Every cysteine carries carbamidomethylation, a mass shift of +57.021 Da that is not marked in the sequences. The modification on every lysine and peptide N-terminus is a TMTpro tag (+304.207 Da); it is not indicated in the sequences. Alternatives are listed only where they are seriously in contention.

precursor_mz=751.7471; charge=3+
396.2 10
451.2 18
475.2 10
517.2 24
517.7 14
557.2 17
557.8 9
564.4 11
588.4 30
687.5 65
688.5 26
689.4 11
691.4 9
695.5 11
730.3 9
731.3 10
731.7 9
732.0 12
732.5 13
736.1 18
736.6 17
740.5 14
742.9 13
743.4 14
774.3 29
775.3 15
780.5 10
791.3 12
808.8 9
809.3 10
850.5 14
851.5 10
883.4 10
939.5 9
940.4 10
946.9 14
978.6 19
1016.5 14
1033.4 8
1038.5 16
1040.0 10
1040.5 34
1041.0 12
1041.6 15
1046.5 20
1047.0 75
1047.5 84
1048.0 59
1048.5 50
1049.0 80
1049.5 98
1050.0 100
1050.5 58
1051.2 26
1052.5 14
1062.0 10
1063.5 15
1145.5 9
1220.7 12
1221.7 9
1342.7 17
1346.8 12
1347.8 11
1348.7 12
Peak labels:
b4	687.5
b15++	1040.5
b3	588.4
b4 13C	688.5
y8++ or y12-H2O+++	517.2
b6	978.6
b5	850.5
y15++	946.9
b10++	732.0
y6	791.3
b8	1220.7
b2	475.2
b11++	780.5
b8 13C	1221.7
y8	1033.4
Best candidate: GLIVYQLENQPSEFRR, 99%
Modifications: only the fixed ones
Theoretical neutral mass: 2252.2238 Da
Explained intensity: 21%
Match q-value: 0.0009
Species: Homo sapiens
Measured neutral mass: 2252.219 Da

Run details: Taxon: Homo sapiens. Digestion protease: trypsin. Frag. method: CID. Expect fragment mass errors of up to 0.5 m/z.